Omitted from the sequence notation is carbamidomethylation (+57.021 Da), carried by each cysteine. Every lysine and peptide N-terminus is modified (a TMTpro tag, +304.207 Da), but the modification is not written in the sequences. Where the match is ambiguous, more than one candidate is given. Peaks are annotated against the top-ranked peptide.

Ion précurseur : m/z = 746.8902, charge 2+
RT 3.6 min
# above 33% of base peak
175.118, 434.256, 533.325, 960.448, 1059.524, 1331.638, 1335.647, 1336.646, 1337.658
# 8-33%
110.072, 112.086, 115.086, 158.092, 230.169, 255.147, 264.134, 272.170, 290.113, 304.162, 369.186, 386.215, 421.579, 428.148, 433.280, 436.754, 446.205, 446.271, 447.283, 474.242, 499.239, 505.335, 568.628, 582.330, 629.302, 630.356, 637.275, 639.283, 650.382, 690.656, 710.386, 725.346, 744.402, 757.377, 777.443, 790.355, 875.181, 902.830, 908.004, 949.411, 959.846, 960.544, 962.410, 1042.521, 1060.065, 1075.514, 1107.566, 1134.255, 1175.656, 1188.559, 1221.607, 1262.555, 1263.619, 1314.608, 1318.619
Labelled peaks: y1 = 175.118, y2 = 272.170, y3 = 386.215, y5 = 629.302, y8 = 960.448, y9 = 1059.524, b1 = 434.256, b2 = 533.325, b4 = 777.443, b7 = 1107.566, b8 = 1221.607, y1-NH3 = 158.092, y2-NH3 = 255.147, y3-NH3 = 369.186, a2 = 505.335, int PFSN = 446.205, Imm-R-NH3 = 112.086
Match: EVPFSNENPR - 0.99
Modifications: only the fixed ones
Calculated mass: 1491.7642 Da
Precursor error: +1.1 ppm
Matched intensity: 35%
Cleavages seen: 7 of 9
Protein: Phosphatidylinositol 3,4,5-trisphosphate 5-phosphatase 1 (INPP5D, Q92835)
Observed mass: 1491.766 Da
Order taken from the database: P3-F4, N6-E7

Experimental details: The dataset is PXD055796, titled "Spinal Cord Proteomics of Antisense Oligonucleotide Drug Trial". Taxonomy: Homo sapiens. The sample: run type: fraction series; material: spinal cord tissue; extract: high-pH reversed-phase peptide fraction; fraction: 55. The protease used was trypsin. MS2 spectra: HCD, acquired on Orbitrap Astral.